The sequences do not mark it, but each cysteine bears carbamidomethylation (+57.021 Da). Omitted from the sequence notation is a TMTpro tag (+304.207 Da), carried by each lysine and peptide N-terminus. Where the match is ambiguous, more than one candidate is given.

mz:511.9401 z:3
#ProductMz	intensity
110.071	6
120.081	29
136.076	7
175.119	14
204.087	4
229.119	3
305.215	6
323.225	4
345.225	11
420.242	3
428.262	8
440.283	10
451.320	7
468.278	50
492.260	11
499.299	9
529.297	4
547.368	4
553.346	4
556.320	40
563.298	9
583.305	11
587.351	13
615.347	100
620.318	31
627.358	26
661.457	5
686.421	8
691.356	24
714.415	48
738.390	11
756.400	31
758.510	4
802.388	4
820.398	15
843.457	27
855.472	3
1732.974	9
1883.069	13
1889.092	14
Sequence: YFVEAGAM[Oxidation]AVR
Match confidence: firm, 99%
Could also be: nothing close
Chemical formula: C63[13C]7H109N15[15N]2O19S
Calculated mass: 1532.7982 Da
Error: +0.2 ppm
Bond coverage: 9 of 10
Protein match: T-complex protein 1 subunit alpha (Tcp1, P28480)
Species: Rattus norvegicus
Measured neutral mass: 1532.798 Da
Order taken from the database: A9-V10
Assigned peaks: 615.347: b2; 468.278: b1; 714.415: b3; 556.320: y6-64; 620.318: y6; 756.400: y8-64; 120.081: immonium F; 843.457: b4; 627.358: y7-64; 691.356: y7; 820.398: y8; 175.119: y1; 587.351: a2; 345.225: y3; 492.260: y4; 440.283: a1; 563.298: y5; 499.299: y5-64; 428.262: y4-64; 686.421: a3; 136.076: immonium Y; 305.215: intact tag; 802.388: y8-18; 855.472: y9-64; 229.119: internal-VE

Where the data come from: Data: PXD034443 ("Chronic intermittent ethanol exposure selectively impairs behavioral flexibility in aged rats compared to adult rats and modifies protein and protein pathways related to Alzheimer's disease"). The biological source of the sample is Rattus norvegicus. Conditions of this sample: material: hippocampus; time: young adult (8 weeks old at start); tmt mix: ethanol gavage and water gavage rats; fraction: 4. The digest was prepared with trypsin. Source instrument: Q Exactive HF.